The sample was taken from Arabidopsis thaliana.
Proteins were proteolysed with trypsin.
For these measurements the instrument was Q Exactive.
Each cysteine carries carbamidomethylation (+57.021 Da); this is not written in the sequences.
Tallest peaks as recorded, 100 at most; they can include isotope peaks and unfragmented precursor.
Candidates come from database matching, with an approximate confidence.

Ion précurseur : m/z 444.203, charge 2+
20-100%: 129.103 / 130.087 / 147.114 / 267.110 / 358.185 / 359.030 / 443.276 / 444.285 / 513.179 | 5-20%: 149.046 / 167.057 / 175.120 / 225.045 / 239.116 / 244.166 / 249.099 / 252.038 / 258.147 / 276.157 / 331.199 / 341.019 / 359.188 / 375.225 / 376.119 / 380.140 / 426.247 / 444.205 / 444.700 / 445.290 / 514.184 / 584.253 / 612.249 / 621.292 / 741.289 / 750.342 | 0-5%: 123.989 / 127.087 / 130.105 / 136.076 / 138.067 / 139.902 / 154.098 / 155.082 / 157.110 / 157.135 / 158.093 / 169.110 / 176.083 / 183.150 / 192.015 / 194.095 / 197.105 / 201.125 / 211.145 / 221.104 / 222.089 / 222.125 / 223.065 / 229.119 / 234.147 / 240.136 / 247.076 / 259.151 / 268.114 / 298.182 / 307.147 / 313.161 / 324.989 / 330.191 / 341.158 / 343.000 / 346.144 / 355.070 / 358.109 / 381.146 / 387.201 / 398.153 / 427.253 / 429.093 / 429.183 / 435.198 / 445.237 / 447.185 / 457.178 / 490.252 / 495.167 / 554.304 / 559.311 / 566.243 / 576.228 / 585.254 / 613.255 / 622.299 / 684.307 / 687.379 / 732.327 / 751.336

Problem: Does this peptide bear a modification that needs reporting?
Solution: No, there is none to report.

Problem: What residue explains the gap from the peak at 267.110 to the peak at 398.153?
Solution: Subtraction gives 131.043, which matches the residue mass of methionine (M) (131.040).

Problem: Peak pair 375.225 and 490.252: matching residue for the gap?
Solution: Observed difference: 115.027. Matching residue: aspartate (D). Residue mass: 115.027.

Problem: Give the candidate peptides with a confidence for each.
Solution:
1) HEMDVEK: confident, 99%

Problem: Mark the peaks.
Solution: y1-H2O 129.103, y1-NH3 130.087, y1-H2O 13C 130.105, y1 147.114, a2 239.116, b2-H2O 249.099, y2-H2O 258.147, y2-H2O 13C 259.151, b2 267.110, b2 13C 268.114, y2 276.157, internal MDV 346.144, internal EMD-H2O 358.109, y3 375.225, internal EMD 376.119, b3-H2O 380.140, b3-H2O 13C 381.146, b3 398.153, prec-H2O^2 435.198, prec^2 444.205, y4 490.252, b4-H2O 495.167, b4 513.179, b4 13C 514.184, a5 584.253, a5 13C 585.254, b5 612.249, b5 13C 613.255, y5 621.292, y5 13C 622.299, y6-H2O 732.327, b6 741.289, y6 750.342